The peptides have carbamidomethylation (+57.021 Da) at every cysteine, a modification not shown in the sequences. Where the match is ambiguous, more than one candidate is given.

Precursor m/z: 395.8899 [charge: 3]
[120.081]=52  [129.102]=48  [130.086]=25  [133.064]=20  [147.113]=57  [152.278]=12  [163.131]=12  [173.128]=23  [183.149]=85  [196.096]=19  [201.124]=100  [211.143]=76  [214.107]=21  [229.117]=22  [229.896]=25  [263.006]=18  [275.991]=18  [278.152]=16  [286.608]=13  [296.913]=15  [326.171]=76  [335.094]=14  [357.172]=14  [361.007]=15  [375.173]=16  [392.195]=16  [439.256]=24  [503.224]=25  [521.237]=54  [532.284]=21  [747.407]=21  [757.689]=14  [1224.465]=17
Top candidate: DLPLLIENMK
Match confidence: 99%
Modifications: none | Formula: C53H92N12O16S | Mass error: +0.3 ppm | Matched intensity: 64% | Bonds covered: 7 of 9 | Protein: Anterior gradient protein 3 (AGR3, Q8TD06) | Position in protein: 147-156 | Measured neutral mass: 1184.648 Da
Assigned peaks: 129.102: y1-H2O, 130.086: y1-NH3, 147.113: y1, 183.149: int. LP-CO, 201.124: a2, 211.143: int. LP, 229.117: b2, 278.152: y2, 326.171: b3, 392.195: y3, 439.256: b4, 503.224: y4-H2O, 521.237: y4, 747.407: y6

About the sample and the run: Source species: Homo sapiens. Conditions of this sample: material: colorectal tissue, microdissected cells (FFPE); clinical group: adenoma. Proteins were subjected to digestion with trypsin. The fragments were produced by HCD.